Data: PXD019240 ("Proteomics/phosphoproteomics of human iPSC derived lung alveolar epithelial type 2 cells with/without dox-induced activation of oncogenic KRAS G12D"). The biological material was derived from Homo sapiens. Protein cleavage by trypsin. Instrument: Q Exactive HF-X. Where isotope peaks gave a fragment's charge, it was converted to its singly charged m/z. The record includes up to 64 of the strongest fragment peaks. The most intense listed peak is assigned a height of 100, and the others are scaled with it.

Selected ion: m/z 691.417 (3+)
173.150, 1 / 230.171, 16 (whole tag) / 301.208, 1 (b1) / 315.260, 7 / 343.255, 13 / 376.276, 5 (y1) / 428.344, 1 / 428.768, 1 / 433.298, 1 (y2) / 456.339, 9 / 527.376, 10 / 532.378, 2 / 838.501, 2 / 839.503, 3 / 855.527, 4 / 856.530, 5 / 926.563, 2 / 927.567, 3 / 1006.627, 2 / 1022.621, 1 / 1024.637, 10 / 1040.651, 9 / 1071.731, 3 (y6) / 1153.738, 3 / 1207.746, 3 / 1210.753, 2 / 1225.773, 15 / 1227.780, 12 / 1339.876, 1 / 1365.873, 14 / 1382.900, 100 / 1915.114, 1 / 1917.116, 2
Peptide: [+229.1629]-AVSEEQQPALK[+229.1629]GK[+229.1629]
Match probability: 90%
Calculated monoisotopic mass: 2071.2246 Da
Protein: ATP-binding cassette sub-family F member 1 (ABCF1, Q8NE71)
Residues: 164-176